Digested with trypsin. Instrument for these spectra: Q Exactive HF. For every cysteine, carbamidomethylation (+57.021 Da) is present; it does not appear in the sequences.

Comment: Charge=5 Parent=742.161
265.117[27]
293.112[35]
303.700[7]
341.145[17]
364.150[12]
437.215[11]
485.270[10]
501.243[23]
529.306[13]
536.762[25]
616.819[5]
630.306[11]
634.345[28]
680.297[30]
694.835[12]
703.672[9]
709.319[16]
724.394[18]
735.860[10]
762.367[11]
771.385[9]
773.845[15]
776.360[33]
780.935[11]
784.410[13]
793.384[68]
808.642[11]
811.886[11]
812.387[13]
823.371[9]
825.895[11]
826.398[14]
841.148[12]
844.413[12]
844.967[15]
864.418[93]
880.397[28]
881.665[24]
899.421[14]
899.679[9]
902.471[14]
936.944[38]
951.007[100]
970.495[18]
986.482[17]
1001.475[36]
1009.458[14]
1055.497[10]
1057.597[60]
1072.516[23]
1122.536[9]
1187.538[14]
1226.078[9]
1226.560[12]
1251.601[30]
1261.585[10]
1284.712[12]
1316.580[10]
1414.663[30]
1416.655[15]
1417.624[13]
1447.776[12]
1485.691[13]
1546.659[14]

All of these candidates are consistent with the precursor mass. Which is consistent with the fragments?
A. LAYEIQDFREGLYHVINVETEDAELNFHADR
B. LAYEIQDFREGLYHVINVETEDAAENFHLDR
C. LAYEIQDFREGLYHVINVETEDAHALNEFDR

LAYEIQDFREGLYHVINVETEDAHALNEFDR, candidate C. How many b and y ions does each candidate match? 15 for A, 15 for B and 19 for C.

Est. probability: 99%
Assigned peaks:
265.12 internal YE-CO
293.11 internal YE
364.15 internal AYE
437.22 y(3)
501.24 y(8)++
536.76 y(9)++
680.30 y(5)
703.67 y(18)+++
709.32 y(12)++
773.85 y(13)++
776.36 y(6)-NH3
793.38 y(6)
823.37 y(14)++
864.42 y(7)
880.40 y(15)++
936.94 y(16)++
986.48 y(17)++
1001.48 y(8)
1055.50 y(9)-NH3
1072.52 y(9)
1187.54 y(10)
1251.60 b(21)-H2O++
1316.58 y(11)
1417.62 y(12)
1546.66 y(13)